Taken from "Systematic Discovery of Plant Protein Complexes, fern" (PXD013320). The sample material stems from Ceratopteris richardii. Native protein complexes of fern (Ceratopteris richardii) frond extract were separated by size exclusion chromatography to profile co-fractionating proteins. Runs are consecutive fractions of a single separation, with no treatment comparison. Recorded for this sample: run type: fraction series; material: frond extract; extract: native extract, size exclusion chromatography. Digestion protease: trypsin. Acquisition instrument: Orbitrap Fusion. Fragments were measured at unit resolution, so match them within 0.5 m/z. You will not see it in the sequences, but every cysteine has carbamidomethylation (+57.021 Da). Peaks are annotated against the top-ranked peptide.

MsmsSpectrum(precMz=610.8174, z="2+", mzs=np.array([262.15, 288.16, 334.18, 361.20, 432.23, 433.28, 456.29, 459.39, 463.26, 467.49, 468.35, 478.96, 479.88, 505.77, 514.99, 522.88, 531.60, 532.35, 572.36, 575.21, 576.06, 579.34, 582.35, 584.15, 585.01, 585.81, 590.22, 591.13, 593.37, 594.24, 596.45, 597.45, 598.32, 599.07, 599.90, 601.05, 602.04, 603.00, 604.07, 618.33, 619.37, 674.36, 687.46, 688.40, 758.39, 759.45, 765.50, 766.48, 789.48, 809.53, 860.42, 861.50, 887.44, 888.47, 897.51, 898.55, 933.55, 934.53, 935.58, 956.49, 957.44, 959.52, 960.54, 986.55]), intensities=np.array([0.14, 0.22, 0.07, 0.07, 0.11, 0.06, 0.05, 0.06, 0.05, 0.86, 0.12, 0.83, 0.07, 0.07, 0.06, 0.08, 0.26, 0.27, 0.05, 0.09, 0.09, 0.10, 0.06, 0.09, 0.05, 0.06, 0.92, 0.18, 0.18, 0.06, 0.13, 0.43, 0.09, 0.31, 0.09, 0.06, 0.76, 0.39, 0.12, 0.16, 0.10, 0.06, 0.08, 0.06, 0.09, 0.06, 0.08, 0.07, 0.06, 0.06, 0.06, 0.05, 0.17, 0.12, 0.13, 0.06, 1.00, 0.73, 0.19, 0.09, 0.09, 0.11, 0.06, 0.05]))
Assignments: 262.15 -> y2 | 361.20 -> y3 | 432.23 -> y4 | 618.33 -> y6 | 765.50 -> y7 | 933.55 -> y9 | 467.49 -> y9++ | 288.16 -> b3 | 456.29 -> b5 | 789.48 -> b8 | 860.42 -> b9 | 959.52 -> b10 | 602.04 -> precursor-H2O++ | 934.53 -> y9 iso1 | 960.54 -> b10 iso1
Best candidate: SAEPAFSVAVSR
P(correct): 99%
PTMs: none
Formula: C53H85N15O18
Matched intensity: 39%
Cleavages seen: 6 of 11
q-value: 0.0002
From protein: Sugar phosphate transporter domain-containing protein (KP509_04G067800, A0A8T2V1D0)
Position in protein: 224-235
Organism: Ceratopteris richardii